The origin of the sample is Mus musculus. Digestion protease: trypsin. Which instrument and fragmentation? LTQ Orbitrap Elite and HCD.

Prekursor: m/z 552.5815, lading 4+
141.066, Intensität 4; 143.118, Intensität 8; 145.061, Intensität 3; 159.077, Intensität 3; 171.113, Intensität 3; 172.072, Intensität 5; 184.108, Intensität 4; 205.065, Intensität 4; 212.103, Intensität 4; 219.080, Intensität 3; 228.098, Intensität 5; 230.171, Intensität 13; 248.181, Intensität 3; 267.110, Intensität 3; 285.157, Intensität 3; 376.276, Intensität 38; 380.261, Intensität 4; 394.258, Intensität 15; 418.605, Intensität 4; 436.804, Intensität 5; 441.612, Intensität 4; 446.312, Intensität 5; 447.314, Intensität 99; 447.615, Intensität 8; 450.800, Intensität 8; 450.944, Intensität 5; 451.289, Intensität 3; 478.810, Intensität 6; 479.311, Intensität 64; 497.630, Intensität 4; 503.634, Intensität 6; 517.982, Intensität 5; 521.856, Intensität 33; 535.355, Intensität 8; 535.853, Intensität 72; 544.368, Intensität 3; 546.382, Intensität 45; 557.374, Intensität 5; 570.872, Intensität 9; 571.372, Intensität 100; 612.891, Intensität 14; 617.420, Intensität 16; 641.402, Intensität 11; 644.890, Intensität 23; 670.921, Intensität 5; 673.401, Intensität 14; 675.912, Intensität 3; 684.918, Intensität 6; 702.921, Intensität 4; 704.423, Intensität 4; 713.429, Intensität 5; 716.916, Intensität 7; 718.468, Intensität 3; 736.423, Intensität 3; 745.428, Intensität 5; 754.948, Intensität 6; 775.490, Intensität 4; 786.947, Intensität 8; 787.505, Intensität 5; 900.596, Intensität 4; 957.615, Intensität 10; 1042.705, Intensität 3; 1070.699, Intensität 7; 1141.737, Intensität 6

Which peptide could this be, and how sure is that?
{"[TMT6plex]-K[TMT6plex]AEIGIAM[Oxidation]GSGTAVAK[TMT6plex]": "99%"}

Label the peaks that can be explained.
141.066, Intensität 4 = internal GT-H2O; 143.118, Intensität 8 = internal IG-CO; 145.061, Intensität 3 = internal GS; 159.077, Intensität 3 = internal GT; 171.113, Intensität 3 = internal IG; 172.072, Intensität 5 = none; 184.108, Intensität 4 = none; 205.065, Intensität 4 = internal M[Oxidation]G; 212.103, Intensität 4 = none; 219.080, Intensität 3 = internal AM[Oxidation]; 228.098, Intensität 5 = none; 230.171, Intensität 13 = cleaved tag; 248.181, Intensität 3 = none; 267.110, Intensität 3 = none; 285.157, Intensität 3 = none; 376.276, Intensität 38 = y1; 380.261, Intensität 4 = none; 394.258, Intensität 15 = b3²⁺; 418.605, Intensität 4 = none; 436.804, Intensität 5 = none; 441.612, Intensität 4 = none; 446.312, Intensität 5 = none; 447.314, Intensität 99 = y2; 447.615, Intensität 8 = none; 450.800, Intensität 8 = b4²⁺; 450.944, Intensität 5 = none; 451.289, Intensität 3 = none; 478.810, Intensität 6 = none; 479.311, Intensität 64 = b5²⁺; 497.630, Intensität 4 = none; 503.634, Intensität 6 = none; 517.982, Intensität 5 = none; 521.856, Intensität 33 = none; 535.355, Intensität 8 = none; 535.853, Intensität 72 = b6²⁺; 544.368, Intensität 3 = none; 546.382, Intensität 45 = y3; 557.374, Intensität 5 = none; 570.872, Intensität 9 = none; 571.372, Intensität 100 = b7²⁺; 612.891, Intensität 14 = none; 617.420, Intensität 16 = y4; 641.402, Intensität 11 = none; 644.890, Intensität 23 = b8²⁺; 670.921, Intensität 5 = none; 673.401, Intensität 14 = b9²⁺; 675.912, Intensität 3 = none; 684.918, Intensität 6 = none; 702.921, Intensität 4 = none; 704.423, Intensität 4 = none; 713.429, Intensität 5 = none; 716.916, Intensität 7 = b10²⁺; 718.468, Intensität 3 = y5; 736.423, Intensität 3 = b11-H2O²⁺; 745.428, Intensität 5 = b11²⁺; 754.948, Intensität 6 = none; 775.490, Intensität 4 = y6; 786.947, Intensität 8 = b12-H2O²⁺; 787.505, Intensität 5 = b3; 900.596, Intensität 4 = b4; 957.615, Intensität 10 = b5; 1042.705, Intensität 3 = a6; 1070.699, Intensität 7 = b6; 1141.737, Intensität 6 = b7